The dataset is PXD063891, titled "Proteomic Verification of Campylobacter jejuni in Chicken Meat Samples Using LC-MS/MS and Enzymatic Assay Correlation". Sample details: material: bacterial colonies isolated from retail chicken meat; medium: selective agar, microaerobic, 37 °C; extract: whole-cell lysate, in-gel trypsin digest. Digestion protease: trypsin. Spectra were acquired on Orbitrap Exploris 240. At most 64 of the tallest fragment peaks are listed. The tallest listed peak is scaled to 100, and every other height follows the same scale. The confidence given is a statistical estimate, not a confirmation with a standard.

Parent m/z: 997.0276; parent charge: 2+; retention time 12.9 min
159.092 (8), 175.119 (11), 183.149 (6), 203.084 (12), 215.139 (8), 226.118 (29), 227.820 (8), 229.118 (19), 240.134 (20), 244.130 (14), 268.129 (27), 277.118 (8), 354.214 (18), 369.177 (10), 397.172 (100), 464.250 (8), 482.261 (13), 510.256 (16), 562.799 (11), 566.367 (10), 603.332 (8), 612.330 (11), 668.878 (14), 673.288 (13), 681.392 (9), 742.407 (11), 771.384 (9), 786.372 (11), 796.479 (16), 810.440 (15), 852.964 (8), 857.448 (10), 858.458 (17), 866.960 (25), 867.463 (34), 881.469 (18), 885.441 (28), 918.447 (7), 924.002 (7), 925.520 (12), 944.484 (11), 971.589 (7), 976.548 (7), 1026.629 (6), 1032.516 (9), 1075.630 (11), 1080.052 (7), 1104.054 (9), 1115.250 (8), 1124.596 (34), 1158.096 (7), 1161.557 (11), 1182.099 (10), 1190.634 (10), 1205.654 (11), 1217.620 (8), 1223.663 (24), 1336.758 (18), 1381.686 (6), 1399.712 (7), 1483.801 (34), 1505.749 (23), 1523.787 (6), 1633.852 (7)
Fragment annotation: y5 603.332; y8 918.447; y13 1483.801; y13(2+) 742.407; b3 268.129; b4 397.172; b5 510.256; b9 976.548; b11 1190.634; b14 1505.749; b15 1633.852; b16(2+) 866.960; a3 240.134; a4 369.177; a5 482.261; internal-PQK 354.214; internal-PQKLV 566.367; internal-PQKLVD 681.392; b16(2+) isotope 867.463
Peptide: [Gln->pyro-Glu]-QGVEIPQKLVDEADKVIE
Confidence in the match: very high, 99%
Modifications: cyclisation to pyroglutamate on the N-terminus | Cleavages seen: 10 of 17 | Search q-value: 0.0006